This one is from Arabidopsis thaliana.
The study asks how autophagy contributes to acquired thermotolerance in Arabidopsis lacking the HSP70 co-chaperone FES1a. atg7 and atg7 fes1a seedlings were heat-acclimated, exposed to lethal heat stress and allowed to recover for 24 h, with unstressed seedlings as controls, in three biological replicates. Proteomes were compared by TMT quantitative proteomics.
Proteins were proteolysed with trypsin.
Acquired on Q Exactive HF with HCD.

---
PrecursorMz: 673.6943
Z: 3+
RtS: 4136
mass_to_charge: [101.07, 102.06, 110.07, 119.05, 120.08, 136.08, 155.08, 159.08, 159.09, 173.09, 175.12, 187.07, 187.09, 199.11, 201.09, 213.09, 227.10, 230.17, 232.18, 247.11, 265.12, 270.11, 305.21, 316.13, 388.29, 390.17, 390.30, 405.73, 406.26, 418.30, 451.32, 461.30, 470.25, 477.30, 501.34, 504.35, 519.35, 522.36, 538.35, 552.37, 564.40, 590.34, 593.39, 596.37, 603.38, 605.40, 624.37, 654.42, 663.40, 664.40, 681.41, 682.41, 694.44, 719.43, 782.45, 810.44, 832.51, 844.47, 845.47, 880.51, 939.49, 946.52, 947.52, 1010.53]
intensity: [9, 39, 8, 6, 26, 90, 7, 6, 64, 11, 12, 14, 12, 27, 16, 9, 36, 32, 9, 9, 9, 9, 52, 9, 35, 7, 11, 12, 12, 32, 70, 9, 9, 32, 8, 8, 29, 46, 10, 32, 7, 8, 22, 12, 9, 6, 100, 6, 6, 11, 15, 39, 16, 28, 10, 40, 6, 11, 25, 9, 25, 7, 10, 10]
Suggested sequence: (+304.21)-TAFWEAEGETAK(+304.21)A
Match confidence: almost certain
Mods: a TMTpro tag on the N-terminus and a TMTpro tag on K12
Chemical formula: C79[13C]14H141N17[15N]4O28
Calculated monoisotopic mass: 2018.0606 Da
Precursor mass error: +0.2 ppm
Explained intensity: 40%
Bond coverage: 10 of 12
Neutral mass: 2018.061 Da
Residues the ladder does not order: G8-E9, K12-A13
Peak labels:
- y2, 522.36
- y3, 593.39
- y4, 694.44
- y6, 880.51
- b1, 406.26
- b2, 477.30
- b3, 624.37
- b4, 810.44
- b5, 939.49
- b6, 1010.53
- y2-H2O, 504.35
- a3, 596.37
- a4, 782.45
- int(TAK(+304.21)), 605.40
- immonium E, 102.06
- immonium F, 120.08
- immonium W, 159.09
- intact tag, 305.21